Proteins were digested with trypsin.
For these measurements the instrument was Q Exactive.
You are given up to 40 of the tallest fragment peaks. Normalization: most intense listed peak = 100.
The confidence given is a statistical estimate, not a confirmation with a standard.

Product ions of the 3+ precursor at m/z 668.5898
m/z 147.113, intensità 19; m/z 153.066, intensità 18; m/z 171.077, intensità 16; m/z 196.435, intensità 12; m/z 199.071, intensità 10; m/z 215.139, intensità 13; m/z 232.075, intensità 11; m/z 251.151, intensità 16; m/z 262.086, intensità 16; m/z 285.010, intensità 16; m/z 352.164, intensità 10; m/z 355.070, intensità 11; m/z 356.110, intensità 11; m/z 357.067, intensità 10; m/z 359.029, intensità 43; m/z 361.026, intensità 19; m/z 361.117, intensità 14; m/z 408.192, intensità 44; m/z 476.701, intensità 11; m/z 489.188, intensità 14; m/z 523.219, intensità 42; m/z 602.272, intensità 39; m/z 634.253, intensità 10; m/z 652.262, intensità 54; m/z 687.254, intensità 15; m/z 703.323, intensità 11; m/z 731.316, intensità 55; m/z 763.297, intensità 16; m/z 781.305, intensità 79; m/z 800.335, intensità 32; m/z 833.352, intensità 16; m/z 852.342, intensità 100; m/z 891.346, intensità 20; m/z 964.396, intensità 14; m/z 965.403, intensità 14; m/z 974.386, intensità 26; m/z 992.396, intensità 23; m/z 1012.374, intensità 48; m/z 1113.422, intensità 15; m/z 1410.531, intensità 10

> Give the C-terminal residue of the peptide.
Residue: lysine (K).

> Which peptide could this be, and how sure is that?
LC[Carbamidomethyl]RGDEC[Carbamidomethyl]TC[Carbamidomethyl]AEEDC[Carbamidomethyl]TK, 0.99

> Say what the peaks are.
ion	m/z
y7	852.342
y6	781.305
b6	731.316
y5	652.262
y8	1012.374
y3	408.192
y4	523.219
b5	602.272
b8-H2O	974.386
b8	992.396
b7	891.346
y1	147.113
internal-C[Carbamidomethyl]T	262.086
y6-H2O	763.297
y9	1113.422
a8 iso1	965.403
internal-C[Carbamidomethyl]RGD	489.188
internal-C[Carbamidomethyl]AE	361.117
a8	964.396
internal-C[Carbamidomethyl]A	232.075
a6	703.323
y5-H2O	634.253

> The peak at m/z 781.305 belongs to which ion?
m/z 781.305, ion y6, the last 6 residues (EEDCTK), charge 1+.

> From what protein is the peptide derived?
Complement C3-like (LOC115576905, A0A671YCL8), residues 1492 to 1507.

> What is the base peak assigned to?
It is y7 at m/z 852.342: the last 7 residues (AEEDCTK), charge 1+.

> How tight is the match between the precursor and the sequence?
Error in ppm: -0.7 (calculated m/z 668.5902).